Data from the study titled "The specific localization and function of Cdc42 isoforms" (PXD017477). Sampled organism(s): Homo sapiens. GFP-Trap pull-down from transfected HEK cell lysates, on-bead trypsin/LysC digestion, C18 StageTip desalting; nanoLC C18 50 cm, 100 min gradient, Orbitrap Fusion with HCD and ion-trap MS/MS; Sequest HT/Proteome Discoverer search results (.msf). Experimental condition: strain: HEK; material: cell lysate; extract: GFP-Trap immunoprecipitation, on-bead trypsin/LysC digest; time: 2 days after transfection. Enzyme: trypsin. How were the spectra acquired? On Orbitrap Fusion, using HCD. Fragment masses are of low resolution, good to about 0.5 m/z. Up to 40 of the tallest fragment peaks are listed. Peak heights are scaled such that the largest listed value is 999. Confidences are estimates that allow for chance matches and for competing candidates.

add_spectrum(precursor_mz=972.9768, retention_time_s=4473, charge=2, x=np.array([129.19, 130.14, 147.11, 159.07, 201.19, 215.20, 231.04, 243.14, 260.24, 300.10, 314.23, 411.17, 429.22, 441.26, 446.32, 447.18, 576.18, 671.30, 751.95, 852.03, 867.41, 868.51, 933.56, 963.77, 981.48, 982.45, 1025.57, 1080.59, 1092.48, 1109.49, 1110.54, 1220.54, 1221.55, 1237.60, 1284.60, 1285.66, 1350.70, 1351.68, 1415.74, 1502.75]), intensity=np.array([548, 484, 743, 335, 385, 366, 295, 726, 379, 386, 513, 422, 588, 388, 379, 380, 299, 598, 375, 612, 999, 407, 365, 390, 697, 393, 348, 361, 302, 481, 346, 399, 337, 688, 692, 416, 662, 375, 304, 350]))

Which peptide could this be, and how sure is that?
LEAESMGFFTKEEWLK
Est. probability: 99%

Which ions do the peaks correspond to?
129.19 = y1-H2O, 147.11 = y1, 159.07 = W immonium, 215.20 = a2, 243.14 = b2, 260.24 = y2, 314.23 = b3, 446.32 = y3, 751.95 = y12++, 852.03 = y14++, 933.56 = y7, 963.77 = parent-H2O++, 1080.59 = y8, 1284.60 = y10, 1285.66 = y10 13C, 1415.74 = y11, 1502.75 = y12

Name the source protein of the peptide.
DCN1-like protein 5 (DCUN1D5, Q9BTE7), residues 93 to 108.

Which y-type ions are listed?
y1, y2, y3, y7, y8, y10, y11, y12 and y14.